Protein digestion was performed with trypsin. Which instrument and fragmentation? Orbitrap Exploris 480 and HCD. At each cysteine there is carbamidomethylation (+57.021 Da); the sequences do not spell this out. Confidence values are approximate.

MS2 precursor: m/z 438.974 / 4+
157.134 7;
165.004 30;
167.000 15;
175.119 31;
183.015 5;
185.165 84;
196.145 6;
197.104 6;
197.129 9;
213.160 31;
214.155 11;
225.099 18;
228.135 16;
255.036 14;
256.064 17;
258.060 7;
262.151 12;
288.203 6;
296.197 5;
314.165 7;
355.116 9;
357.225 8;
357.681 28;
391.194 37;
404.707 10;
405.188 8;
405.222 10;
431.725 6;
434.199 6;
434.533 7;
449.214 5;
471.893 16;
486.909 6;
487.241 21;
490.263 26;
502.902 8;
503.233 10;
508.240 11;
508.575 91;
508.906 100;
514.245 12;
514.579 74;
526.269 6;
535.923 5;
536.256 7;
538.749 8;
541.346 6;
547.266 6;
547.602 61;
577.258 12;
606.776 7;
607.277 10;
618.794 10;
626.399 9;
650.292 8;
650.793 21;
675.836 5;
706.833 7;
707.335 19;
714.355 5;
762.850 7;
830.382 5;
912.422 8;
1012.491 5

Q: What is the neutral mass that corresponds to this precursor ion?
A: A neutral mass of 1751.867 Da follows from (m/z − 1.00728) × 4.

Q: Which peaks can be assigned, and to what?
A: y1 (175.119); y3 (391.194); y4 (490.263); y5^2+ (314.165); y6 (714.355); y6^2+ (357.681); y10^2+ (606.776); y11^2+ (650.292); y12^2+ (706.833); y13^3+ (514.245); y14^3+ (547.266); b2 (213.160); y8-64 (912.422); a2 (185.165); y10^2+ isotope (607.277)

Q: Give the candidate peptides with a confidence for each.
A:
#1 IVQLSHVM[Oxidation]DSHVSER - 99%

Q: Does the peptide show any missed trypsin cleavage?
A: No site was missed.

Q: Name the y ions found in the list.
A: y1, y3, y4, y5, y6, y10, y11, y12, y13 and y14.

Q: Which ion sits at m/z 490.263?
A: Ion: y4. m/z: 490.263. Corresponds to the last 4 residues (VSER), charge 1+.